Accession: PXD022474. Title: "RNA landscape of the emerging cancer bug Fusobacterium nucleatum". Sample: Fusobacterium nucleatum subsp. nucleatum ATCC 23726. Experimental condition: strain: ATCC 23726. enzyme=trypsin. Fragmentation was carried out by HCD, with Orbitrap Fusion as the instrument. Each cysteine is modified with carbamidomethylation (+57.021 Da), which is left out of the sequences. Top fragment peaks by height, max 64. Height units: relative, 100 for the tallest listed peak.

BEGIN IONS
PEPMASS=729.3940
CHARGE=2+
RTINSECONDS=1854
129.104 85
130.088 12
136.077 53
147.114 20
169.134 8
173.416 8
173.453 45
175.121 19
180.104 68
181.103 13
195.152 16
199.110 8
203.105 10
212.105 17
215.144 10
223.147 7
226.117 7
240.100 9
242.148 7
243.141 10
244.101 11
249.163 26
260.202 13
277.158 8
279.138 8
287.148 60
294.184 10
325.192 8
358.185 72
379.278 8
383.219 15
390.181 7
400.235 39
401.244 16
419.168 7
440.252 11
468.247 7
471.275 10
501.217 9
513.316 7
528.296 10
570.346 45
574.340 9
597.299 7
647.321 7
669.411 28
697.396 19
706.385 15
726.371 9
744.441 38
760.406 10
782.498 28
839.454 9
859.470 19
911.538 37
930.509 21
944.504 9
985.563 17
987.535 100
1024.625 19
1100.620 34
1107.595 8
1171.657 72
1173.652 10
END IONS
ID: (+26)-IM(ox)ALGADAVQLGTR
Match probability: 85%
Close rivals: something unlisted (15%)
PTMs: an acetaldehyde adduct on the N-terminus and oxidation on M2
Calculated monoisotopic mass: 1456.7708 Da
Cleavages seen: 8 of 13
From protein: Oxidoreductase, 2-nitropropane dioxygenase family protein (HMPREF0397_0307, D5RAS2)
Fragment ions:
m/z 175.121: y1
m/z 223.147: b2-CH4SO
m/z 287.148: b2
m/z 294.184: b3-CH4SO
m/z 358.185: b3
m/z 471.275: b4
m/z 528.296: b5
m/z 574.340: y5
m/z 744.441: y7
m/z 859.470: y8
m/z 930.509: y9
m/z 987.535: y10
m/z 1100.620: y11
m/z 1107.595: b11-H2O
m/z 1171.657: y12